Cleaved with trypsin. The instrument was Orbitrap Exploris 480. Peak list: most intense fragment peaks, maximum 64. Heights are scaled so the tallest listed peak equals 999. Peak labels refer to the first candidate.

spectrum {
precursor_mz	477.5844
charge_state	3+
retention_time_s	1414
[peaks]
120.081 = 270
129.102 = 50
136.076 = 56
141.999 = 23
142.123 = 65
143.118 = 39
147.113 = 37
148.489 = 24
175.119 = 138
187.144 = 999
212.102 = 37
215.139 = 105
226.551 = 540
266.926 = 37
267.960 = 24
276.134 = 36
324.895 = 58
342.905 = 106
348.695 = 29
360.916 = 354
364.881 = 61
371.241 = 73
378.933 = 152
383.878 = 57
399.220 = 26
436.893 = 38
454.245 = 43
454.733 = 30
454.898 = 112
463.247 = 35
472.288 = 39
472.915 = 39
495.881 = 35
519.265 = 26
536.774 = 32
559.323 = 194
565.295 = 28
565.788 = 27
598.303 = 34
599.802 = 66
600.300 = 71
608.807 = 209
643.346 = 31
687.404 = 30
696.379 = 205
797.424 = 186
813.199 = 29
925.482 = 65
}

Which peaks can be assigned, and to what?
175.119	y(1) +R
371.241	y(3) +PV
472.288	y(4) +T
559.323	y(5) +S
696.379	y(6) +H
348.695	y(6)++
797.424	y(7) +T
399.220	y(7)++
925.482	y(8) +Q
463.247	y(8)++
536.774	y(9)++ +F
565.295	y(10)++ +G
608.807	y(11)++ +S
215.139	b(2) +TI
454.245	y(8)-H2O++
454.733	y(8)-NH3++
599.802	y(11)-H2O++
600.300	y(11)-NH3++
187.144	a(2)
276.134	internal FQ
120.081	Imm-F

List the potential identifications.
TISGFQTHSTPVR
Estimated confidence: 0.99

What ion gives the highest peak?
m/z: 187.144 | Ion: a(2) | Description: the first 2 residues (TI), charge 1+, minus CO

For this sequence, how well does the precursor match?
Calc. m/z 477.5844, error 0.0 ppm.